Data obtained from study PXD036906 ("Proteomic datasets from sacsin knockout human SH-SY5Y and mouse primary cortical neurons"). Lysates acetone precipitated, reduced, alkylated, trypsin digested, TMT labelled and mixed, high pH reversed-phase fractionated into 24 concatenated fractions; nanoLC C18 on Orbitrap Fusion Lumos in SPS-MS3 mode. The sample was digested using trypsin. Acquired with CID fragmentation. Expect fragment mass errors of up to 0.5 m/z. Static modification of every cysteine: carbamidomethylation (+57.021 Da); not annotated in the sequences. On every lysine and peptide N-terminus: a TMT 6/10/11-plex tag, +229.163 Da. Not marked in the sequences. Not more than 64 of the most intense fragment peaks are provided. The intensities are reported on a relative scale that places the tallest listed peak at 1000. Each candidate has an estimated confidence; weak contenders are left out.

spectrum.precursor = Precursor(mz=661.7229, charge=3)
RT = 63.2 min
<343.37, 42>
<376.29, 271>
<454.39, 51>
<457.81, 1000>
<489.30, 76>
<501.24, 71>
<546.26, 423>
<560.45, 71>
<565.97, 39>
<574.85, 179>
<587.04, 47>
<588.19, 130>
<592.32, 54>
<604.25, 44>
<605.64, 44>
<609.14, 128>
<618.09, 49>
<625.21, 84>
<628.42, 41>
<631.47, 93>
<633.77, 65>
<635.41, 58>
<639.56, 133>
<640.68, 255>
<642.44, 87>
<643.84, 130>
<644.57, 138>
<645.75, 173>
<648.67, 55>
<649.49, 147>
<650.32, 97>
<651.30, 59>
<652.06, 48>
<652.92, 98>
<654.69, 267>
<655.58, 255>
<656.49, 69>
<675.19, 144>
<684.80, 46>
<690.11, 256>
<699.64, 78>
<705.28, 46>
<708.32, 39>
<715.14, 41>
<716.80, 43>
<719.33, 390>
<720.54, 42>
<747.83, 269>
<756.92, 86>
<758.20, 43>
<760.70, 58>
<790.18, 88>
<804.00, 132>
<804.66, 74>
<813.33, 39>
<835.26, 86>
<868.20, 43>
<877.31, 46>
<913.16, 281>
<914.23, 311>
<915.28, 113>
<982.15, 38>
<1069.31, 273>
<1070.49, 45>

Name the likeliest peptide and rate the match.
KVLDSFCEGLK, 0.99

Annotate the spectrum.
376.29: y1 | 457.81: b4(2+) | 489.30: y2 | 501.24: b5(2+) | 546.26: y3 | 574.85: b6(2+) | 645.75: b7-18(2+) | 649.49: y9(2+) | 654.69: b7(2+) | 675.19: y4 | 719.33: b8(2+) | 747.83: b9(2+) | 835.26: y5 | 914.23: b4 | 915.28: b4 M+1 | 1069.31: y7 | 1070.49: y7 M+1

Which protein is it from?
Hemoglobin fetal subunit beta (P02081, Bos taurus), residues 65 to 75.